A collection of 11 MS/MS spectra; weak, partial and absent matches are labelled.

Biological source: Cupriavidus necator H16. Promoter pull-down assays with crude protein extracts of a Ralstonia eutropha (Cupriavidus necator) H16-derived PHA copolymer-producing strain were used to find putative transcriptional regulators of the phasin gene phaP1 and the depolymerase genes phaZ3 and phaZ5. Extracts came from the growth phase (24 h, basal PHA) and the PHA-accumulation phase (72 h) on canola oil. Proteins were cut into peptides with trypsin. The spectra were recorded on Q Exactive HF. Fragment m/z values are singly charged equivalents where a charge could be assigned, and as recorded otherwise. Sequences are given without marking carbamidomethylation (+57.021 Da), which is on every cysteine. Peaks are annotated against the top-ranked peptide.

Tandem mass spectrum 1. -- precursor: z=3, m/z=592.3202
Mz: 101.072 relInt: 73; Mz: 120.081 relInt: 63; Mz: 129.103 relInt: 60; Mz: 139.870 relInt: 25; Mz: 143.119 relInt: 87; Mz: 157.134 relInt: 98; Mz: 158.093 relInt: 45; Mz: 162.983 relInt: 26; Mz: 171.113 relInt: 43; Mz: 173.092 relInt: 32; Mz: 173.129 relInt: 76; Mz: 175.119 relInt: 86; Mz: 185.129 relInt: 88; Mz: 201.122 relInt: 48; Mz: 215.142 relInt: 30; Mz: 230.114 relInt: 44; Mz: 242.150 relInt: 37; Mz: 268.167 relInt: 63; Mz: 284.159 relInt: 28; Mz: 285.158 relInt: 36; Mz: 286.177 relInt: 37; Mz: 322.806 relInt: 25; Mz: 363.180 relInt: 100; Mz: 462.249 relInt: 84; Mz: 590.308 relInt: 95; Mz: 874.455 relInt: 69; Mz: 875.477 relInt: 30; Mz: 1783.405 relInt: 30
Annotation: y1 at 175.119, y3 at 363.180, y4 at 462.249, y5 at 590.308, y8 at 874.455, b2 at 185.129, b3 at 286.177, y1-NH3 at 158.093, b3-H2O at 268.167, a2 at 157.134, int LG-CO at 143.119, int LG at 171.113, int AT at 173.092, int TV-CO at 173.129, int TV at 201.122, int TQ at 230.114, int LQ at 242.150, int LGN at 285.158, imm. Q at 101.072
Peptide candidates:
1. IATVTQSSLGNLQVGMR - high
Precursor neutral mass: 1773.939 Da

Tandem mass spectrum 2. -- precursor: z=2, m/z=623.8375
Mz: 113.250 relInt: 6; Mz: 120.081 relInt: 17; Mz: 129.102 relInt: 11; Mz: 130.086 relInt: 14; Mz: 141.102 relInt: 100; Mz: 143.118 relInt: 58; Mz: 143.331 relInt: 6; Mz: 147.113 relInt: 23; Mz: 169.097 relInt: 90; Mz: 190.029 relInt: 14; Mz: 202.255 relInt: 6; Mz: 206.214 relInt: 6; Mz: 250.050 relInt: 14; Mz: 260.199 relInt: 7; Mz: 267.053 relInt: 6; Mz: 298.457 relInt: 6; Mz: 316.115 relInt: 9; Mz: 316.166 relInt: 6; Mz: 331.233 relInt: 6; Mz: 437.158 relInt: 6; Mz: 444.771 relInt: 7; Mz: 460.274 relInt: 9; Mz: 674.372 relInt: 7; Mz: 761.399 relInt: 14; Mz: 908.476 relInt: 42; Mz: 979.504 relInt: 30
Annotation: y1 at 147.113, y2 at 260.199, y3 at 331.233, y4 at 460.274, y6 at 674.372, y7 at 761.399, y8 at 908.476, y9 at 979.504, y1-H2O at 129.102, y1-NH3 at 130.086, a2 at 143.118, int PA-CO at 141.102, int PA at 169.097, int DEA at 316.115, int PAF at 316.166, imm. F at 120.081
Peptide candidates:
1. GIPAFSVDEALK - very high
Precursor neutral mass: 1245.660 Da

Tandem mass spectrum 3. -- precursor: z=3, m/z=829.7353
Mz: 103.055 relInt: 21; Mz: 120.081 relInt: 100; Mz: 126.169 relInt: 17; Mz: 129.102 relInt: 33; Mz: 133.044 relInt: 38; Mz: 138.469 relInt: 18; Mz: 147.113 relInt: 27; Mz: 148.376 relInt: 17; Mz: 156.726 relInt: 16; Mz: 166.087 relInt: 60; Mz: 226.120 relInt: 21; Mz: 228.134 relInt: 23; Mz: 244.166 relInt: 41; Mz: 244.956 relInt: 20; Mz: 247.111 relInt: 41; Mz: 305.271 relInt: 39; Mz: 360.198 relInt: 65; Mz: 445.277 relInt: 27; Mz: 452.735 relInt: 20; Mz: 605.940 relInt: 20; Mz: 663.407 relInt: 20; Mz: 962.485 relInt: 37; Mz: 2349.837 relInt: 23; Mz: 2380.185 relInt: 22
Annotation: y1 at 147.113, y4 at 445.277, y8 at 962.485, b2 at 247.111, b3 at 360.198, y1-H2O at 129.102, imm. F at 120.081, imm. C(cam) at 133.044
Peptide candidates:
1. VM(ox)LVVNTASECGFTPQYEGLQK - low
Precursor neutral mass: 2486.184 Da

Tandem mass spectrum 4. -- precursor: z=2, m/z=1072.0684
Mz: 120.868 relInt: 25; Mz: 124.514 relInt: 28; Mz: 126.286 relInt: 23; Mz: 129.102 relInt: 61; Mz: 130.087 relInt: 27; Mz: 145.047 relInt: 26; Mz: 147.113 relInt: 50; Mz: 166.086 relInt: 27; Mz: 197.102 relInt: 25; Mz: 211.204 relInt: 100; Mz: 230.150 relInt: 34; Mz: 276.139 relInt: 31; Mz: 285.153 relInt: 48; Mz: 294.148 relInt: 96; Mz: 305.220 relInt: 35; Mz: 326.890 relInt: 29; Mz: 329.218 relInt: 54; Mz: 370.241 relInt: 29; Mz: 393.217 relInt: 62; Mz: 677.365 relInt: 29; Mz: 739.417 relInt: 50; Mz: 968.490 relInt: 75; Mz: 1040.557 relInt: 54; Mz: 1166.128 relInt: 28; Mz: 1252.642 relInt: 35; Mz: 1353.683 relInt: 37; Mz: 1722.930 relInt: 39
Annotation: y1 at 147.113, y2 at 294.148, y3 at 393.217, y6 at 677.365, b7 at 739.417, b10 at 968.490, b13 at 1252.642, b14 at 1353.683, y1-H2O at 129.102, y1-NH3 at 130.087, y2-CH4SO at 230.150, y2-H2O at 276.139, y3-CH4SO at 329.218, b2-NH3 at 197.102, int GQV at 285.153
Peptide candidates:
1. RGNQVALGGDGQVTLGNIVM(ox)K - high
Precursor neutral mass: 2142.122 Da

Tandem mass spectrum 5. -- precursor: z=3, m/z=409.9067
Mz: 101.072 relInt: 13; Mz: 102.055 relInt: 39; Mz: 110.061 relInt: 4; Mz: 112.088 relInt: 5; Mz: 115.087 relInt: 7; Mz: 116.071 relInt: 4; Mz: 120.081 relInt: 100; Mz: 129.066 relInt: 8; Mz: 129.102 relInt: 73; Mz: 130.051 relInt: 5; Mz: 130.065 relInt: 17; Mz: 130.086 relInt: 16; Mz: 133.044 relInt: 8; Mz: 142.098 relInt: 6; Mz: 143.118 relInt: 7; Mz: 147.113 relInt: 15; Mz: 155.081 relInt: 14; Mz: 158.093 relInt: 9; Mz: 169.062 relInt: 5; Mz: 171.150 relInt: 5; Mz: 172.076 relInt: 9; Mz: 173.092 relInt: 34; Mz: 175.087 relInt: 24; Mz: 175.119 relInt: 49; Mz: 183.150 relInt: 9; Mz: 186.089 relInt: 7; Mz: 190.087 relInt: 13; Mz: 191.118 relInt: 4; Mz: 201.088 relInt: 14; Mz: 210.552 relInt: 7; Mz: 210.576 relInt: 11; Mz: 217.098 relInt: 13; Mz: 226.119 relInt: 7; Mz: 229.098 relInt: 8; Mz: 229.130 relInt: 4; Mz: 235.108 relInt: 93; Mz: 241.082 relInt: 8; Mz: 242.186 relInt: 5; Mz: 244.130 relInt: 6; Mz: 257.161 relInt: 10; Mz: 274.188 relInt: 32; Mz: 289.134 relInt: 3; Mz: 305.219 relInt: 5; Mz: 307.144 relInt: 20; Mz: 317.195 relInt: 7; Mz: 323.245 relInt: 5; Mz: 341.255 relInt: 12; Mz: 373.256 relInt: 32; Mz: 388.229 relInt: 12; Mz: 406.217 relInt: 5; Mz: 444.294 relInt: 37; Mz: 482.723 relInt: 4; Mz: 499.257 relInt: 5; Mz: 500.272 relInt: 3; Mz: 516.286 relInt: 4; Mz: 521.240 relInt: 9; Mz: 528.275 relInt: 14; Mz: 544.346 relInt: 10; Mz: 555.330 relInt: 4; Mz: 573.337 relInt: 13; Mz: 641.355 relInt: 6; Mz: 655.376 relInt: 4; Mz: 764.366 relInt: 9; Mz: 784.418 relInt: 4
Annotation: y1 at 175.119, y2 at 274.188, y3 at 373.256, y4 at 444.294, y5 at 573.337, b2 at 242.186, b3 at 341.255, b6 at 655.376, b7 at 784.418, y1-NH3 at 158.093, y2-NH3 at 257.161, y5-H2O at 555.330, b3-H2O at 323.245, imm. Q at 101.072, imm. E at 102.055, imm. R-NH3 at 112.088
Peptide candidates:
1. KLVEGQEAVVR - very high
Precursor neutral mass: 1226.698 Da

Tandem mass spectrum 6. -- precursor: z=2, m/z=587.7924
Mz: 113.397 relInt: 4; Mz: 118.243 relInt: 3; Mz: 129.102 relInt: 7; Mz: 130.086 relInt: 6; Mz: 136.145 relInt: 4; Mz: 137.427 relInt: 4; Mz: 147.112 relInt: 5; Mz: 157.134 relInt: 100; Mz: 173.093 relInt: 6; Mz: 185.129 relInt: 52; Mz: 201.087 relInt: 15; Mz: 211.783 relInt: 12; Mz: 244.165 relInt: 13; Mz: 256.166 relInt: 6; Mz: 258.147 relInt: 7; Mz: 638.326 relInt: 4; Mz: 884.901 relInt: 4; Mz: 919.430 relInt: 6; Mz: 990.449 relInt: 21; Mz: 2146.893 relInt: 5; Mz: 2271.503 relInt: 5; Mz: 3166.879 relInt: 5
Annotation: y1 at 147.112, y2 at 244.165, y8 at 919.430, y9 at 990.449, b2 at 185.129, b3 at 256.166, y1-H2O at 129.102, y1-NH3 at 130.086, a2 at 157.134, int AE-CO at 173.093, int AE at 201.087
Peptide candidates:
1. ALAENTEMAPK - high
Precursor neutral mass: 1173.570 Da

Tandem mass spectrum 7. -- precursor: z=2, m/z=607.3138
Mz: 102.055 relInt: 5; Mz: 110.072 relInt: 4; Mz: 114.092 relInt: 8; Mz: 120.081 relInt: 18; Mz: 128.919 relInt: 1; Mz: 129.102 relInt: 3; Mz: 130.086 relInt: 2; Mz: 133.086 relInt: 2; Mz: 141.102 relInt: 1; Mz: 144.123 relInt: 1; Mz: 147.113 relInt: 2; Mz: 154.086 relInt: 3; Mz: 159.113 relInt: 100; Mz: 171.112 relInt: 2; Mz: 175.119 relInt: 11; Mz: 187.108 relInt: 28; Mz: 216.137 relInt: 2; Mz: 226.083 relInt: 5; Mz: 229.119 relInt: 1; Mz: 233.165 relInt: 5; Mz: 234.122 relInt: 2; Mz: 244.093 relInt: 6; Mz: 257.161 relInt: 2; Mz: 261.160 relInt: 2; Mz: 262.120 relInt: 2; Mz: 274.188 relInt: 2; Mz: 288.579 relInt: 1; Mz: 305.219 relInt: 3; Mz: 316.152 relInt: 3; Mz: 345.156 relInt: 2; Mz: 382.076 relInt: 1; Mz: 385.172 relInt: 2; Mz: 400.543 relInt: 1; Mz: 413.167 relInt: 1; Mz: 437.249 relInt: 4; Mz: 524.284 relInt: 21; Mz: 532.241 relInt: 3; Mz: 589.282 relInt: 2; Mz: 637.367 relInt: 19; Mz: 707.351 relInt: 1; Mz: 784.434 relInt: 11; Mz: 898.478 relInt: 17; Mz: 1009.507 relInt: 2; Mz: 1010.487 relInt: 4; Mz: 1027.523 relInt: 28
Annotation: y1 at 175.119, y2 at 274.188, y3 at 437.249, y4 at 524.284, y5 at 637.367, y6 at 784.434, y7 at 898.478, y8 at 1027.523, b2 at 187.108, b3 at 316.152, y2-NH3 at 257.161, y8-H2O at 1009.507, y8-NH3 at 1010.487, b4-NH3 at 413.167, a2 at 159.113, int EN-H2O at 226.083, int VE at 229.119, int FL-CO at 233.165, int NF-CO at 234.122, int EN at 244.093, int FL at 261.160, int NF at 262.120, imm. E at 102.055, imm. F at 120.081
Peptide candidates:
1. SVENFLSYVR - very high
Precursor neutral mass: 1212.613 Da

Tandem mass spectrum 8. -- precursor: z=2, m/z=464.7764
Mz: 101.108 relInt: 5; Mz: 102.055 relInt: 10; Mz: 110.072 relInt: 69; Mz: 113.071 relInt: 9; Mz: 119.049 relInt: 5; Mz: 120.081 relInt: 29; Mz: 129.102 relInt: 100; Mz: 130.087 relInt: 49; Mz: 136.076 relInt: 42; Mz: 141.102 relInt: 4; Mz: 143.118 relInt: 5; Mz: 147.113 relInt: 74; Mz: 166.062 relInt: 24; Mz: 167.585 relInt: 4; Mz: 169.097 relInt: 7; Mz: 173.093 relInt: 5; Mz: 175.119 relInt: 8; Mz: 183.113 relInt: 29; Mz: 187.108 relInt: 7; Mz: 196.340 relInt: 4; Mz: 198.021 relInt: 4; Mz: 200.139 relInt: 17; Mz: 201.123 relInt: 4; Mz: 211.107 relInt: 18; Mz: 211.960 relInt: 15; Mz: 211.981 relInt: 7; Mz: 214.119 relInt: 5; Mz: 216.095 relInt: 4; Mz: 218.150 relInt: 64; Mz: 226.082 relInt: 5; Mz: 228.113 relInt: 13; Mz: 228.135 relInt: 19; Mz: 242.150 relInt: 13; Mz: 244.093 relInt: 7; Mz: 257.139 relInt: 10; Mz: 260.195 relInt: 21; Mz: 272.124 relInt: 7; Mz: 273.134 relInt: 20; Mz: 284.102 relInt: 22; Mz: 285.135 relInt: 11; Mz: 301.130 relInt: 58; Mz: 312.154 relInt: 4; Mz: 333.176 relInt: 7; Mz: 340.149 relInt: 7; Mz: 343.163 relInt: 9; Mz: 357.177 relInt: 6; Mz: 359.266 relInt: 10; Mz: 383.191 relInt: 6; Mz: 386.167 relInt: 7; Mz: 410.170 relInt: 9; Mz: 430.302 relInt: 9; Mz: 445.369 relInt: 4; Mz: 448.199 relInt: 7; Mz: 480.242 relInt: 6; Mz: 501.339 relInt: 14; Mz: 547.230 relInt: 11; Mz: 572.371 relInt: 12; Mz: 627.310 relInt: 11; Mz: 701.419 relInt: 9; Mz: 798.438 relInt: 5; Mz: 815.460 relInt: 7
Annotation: y1 at 147.113, y2 at 260.195, y3 at 359.266, y4 at 430.302, y5 at 501.339, y6 at 572.371, y7 at 701.419, y8 at 815.460, b2 at 228.135, b3 at 357.177, y1-H2O at 129.102, y1-NH3 at 130.087, y8-NH3 at 798.438, b2-NH3 at 211.107, b3-NH3 at 340.149, a2 at 200.139, int AAA at 214.119, int AAV at 242.150, int EAA at 272.124, int EAAA at 343.163, int NEAA at 386.167, imm. K at 101.108, imm. E at 102.055
Peptide candidates:
1. LNEAAAVLK - very high
Precursor neutral mass: 927.538 Da

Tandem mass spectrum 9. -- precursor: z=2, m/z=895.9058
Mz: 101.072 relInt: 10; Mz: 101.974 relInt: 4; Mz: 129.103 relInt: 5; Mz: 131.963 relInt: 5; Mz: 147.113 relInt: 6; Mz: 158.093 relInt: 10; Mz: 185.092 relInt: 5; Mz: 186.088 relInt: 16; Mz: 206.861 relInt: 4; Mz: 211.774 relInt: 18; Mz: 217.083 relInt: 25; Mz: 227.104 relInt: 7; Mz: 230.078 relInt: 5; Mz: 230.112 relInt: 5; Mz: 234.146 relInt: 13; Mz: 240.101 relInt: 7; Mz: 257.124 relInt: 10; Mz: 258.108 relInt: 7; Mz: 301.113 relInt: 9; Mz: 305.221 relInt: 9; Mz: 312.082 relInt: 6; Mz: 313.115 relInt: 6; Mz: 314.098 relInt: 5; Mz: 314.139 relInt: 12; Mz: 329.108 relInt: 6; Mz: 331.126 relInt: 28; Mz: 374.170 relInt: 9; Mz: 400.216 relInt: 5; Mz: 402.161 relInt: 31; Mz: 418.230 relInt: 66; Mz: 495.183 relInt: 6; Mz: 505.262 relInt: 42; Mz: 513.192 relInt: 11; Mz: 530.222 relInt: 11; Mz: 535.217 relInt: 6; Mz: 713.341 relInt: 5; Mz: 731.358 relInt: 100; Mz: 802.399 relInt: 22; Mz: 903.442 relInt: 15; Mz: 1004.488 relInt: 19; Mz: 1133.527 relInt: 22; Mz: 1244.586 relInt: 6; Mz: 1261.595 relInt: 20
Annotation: y1 at 147.113, y2 at 234.146, y4 at 418.230, y5 at 505.262, y7 at 731.358, y8 at 802.399, y9 at 903.442, y10 at 1004.488, y11 at 1133.527, y12 at 1261.595, b2 at 217.083, b3 at 331.126, b4 at 402.161, b5 at 530.222, y1-H2O at 129.103, y4-H2O at 400.216, y7-H2O at 713.341, b3-H2O at 313.115, b3-NH3 at 314.098, b5-NH3 at 513.192, a4 at 374.170, int NA-CO at 158.093, int SP at 185.092, int NA at 186.088, int PE at 227.104, int DN at 230.078, int QE-CO at 230.112, int QE-H2O at 240.101, int QQ at 257.124, int QE at 258.108, int DNA at 301.113, imm. Q at 101.072
Peptide candidates:
1. TDNAQQETTAPESPSSK - very high
Precursor neutral mass: 1789.797 Da

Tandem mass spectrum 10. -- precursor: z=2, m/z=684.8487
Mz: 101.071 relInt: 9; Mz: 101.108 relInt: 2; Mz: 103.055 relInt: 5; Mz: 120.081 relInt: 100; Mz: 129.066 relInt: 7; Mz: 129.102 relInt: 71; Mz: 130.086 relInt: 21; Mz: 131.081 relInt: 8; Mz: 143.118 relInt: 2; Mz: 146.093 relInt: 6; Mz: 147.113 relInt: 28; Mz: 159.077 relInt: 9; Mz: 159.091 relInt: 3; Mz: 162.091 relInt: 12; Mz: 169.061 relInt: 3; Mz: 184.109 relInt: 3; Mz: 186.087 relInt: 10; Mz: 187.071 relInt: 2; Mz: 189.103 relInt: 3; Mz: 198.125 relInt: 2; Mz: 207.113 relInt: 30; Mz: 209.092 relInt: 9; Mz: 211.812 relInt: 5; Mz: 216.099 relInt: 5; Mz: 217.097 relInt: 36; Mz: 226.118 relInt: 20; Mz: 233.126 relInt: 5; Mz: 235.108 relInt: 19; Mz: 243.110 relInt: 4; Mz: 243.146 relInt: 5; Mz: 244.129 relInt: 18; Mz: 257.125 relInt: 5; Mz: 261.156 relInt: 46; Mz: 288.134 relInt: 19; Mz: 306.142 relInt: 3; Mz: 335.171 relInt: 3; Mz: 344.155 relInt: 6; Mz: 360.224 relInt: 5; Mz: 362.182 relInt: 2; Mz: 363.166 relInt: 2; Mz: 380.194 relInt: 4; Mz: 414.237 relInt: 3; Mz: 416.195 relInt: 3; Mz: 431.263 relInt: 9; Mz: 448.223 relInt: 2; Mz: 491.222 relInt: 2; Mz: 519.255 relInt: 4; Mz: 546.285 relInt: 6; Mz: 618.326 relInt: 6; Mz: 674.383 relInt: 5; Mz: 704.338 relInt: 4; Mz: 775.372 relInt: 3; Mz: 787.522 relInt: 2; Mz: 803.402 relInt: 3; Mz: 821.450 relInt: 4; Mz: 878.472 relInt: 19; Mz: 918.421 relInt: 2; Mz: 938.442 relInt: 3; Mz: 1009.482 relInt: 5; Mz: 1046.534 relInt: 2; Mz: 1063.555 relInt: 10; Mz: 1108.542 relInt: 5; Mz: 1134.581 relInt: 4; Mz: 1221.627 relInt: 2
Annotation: y1 at 147.113, y2 at 261.156, y3 at 360.224, y4 at 431.263, y5 at 546.285, y6 at 674.383, y7 at 821.450, y8 at 878.472, y10 at 1063.555, y11 at 1134.581, y12 at 1221.627, b2 at 235.108, b3 at 306.142, b4 at 363.166, b5 at 491.222, b9 at 938.442, b10 at 1009.482, b11 at 1108.542, y1-H2O at 129.102, y1-NH3 at 130.086, y2-H2O at 243.146, y2-NH3 at 244.129, y4-NH3 at 414.237, y10-NH3 at 1046.534, b2-H2O at 217.097, b3-H2O at 288.134, a2 at 207.113, a4 at 335.171, int AG at 129.066, int SA-CO at 131.081, int SA at 159.077, int GQ at 186.087, int DA at 187.071, int SAG at 216.099, int GQG at 243.110, int AGQ at 257.125, int SAGQ at 344.155, int GFKD at 448.223, imm. Q at 101.071, imm. K at 101.108, imm. F at 120.081
Peptide candidates:
1. FSAGQGFKDAVNK - very high
Precursor neutral mass: 1367.683 Da

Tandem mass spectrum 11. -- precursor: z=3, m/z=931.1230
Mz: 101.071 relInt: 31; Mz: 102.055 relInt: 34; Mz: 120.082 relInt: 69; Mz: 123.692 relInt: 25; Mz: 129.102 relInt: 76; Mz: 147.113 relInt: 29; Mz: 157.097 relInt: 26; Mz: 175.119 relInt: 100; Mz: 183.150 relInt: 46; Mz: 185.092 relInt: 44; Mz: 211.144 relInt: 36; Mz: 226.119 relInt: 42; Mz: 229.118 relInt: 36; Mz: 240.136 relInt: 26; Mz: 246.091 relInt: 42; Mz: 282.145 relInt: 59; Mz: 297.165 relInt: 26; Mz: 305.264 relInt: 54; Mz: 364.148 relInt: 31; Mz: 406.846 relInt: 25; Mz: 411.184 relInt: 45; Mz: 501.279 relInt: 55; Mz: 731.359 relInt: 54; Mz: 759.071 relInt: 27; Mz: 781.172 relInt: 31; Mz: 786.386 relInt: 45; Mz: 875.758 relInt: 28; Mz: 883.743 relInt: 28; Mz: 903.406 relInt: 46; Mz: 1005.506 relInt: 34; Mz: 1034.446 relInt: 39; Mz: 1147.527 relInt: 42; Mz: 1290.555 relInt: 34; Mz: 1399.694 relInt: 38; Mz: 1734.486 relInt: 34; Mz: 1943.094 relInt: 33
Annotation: y1 at 175.119, y5 at 731.359, y7 at 903.406, y8 at 1034.446, y9 at 1147.527, b2 at 211.144, a2 at 183.150, int SFE at 364.148, imm. Q at 101.071, imm. E at 102.055, imm. F at 120.082
Peptide candidates:
1. IPSFEEVKPQLTQM(ox)LMGDQNWQR - high
Precursor neutral mass: 2790.347 Da